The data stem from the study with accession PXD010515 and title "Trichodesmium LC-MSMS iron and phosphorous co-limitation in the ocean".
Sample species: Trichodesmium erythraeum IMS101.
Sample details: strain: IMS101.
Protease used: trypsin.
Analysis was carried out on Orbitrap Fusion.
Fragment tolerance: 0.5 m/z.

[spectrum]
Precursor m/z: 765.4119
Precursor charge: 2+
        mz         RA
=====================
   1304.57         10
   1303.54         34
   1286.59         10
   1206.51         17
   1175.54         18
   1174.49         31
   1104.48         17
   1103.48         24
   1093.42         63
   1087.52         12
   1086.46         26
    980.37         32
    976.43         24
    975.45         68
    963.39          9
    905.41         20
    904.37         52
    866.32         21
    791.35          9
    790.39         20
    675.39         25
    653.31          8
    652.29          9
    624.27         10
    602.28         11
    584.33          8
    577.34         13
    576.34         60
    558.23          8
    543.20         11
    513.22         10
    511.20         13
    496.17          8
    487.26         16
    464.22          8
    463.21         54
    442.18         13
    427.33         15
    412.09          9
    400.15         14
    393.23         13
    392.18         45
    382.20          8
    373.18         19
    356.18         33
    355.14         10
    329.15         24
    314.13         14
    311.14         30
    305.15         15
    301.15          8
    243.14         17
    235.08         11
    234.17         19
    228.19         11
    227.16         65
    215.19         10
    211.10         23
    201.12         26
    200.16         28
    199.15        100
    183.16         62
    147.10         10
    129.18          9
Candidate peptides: {"LLEAQANDVLASASK": "99%"}
Modifications: none
Formula: C65H112N18O24
Intensity explained: 59%
Protein's organism: Trichodesmium erythraeum
Measured neutral mass: 1528.809 Da
Ions assigned: 147.10 = y1, 199.15 = a2, 227.16 = b2, 234.17 = y2, 305.15 = y3, 356.18 = b3, 392.18 = y4, 393.23 = y4 iso1, 427.33 = b4, 463.21 = y5, 464.22 = y5 iso1, 576.34 = y6, 577.34 = y6 iso1, 652.29 = y13++, 675.39 = y7, 790.39 = y8, 791.35 = y8 iso1, 904.37 = y9, 905.41 = y9 iso1, 975.45 = y10, 976.43 = y10 iso1, 1086.46 = y11-NH3, 1087.52 = y11-NH3 iso1, 1103.48 = y11, 1104.48 = y11 iso1, 1174.49 = y12, 1175.54 = y12 iso1, 1286.59 = y13-NH3, 1303.54 = y13, 1304.57 = y13 iso1